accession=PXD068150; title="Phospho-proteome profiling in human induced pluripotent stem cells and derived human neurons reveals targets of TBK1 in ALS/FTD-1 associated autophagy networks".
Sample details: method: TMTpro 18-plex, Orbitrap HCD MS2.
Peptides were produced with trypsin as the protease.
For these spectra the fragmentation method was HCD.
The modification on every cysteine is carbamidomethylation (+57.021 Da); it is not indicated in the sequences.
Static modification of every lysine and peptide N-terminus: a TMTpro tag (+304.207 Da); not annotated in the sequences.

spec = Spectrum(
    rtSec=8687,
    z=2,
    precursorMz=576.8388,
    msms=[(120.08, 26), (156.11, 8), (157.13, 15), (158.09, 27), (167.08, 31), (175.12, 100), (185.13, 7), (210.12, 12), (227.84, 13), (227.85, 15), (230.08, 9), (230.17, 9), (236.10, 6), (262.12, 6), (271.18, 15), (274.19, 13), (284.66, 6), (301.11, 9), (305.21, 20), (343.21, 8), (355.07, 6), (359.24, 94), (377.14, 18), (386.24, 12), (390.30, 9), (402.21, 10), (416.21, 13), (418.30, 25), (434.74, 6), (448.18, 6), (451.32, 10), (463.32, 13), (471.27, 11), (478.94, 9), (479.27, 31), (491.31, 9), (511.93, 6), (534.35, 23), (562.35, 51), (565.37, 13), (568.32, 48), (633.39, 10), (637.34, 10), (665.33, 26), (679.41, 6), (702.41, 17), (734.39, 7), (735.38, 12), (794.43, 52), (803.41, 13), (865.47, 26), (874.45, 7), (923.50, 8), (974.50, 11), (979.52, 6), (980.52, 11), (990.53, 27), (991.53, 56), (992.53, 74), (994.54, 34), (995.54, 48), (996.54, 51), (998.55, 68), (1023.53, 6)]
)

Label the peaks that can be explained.
immonium F at 120.08, y1-NH3 at 158.09, y1 at 175.12, y2-NH3 at 271.18, internal NDA at 301.11, tag ion at 305.21, y3 at 359.24, internal FND at 377.14, a1 at 390.30, b1 at 418.30, internal FNDA at 448.18, b2 at 565.37, parent-NH3²⁺ at 568.32, b3 at 679.41, y6 at 735.38, b4 at 794.43, b5 at 865.47

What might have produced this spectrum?
- LFNDAIR (very high, 99%)

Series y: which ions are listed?
y1, y3 and y6.

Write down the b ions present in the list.
b1, b2, b3, b4 and b5.

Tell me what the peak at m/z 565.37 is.
mz=565.37; ion=b2; description=the first 2 residues (LF), charge 1+